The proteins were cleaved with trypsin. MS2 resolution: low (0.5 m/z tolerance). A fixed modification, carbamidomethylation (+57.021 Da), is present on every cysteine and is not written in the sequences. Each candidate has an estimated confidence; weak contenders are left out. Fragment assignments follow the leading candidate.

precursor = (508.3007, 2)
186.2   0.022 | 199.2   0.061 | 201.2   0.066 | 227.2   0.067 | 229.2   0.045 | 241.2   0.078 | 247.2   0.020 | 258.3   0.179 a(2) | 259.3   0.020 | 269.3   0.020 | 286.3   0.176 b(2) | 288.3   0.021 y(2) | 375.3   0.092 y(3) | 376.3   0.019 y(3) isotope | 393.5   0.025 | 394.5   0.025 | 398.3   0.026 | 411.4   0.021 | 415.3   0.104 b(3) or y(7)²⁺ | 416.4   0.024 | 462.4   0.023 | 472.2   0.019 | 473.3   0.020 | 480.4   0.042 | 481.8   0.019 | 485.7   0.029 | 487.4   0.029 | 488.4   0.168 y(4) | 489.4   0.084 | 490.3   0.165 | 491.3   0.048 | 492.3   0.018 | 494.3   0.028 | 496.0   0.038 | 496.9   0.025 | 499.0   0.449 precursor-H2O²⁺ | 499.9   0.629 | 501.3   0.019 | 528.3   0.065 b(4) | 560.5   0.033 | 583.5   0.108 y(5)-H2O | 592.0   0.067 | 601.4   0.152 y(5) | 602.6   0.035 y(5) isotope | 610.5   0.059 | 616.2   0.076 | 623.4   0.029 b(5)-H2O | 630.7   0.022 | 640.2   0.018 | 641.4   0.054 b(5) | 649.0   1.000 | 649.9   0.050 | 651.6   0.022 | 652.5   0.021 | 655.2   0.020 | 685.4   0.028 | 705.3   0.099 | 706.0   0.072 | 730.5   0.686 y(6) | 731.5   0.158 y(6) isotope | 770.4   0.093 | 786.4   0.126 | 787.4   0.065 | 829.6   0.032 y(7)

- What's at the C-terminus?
  Arginine, i.e. R.

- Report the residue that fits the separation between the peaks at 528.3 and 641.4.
  The two peaks differ by 113.1; this matches leucine or isoleucine (L/I), residue mass 113.1.

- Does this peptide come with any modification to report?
  No, none.

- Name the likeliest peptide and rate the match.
  #1 WVEIISLR (almost certain, 99%)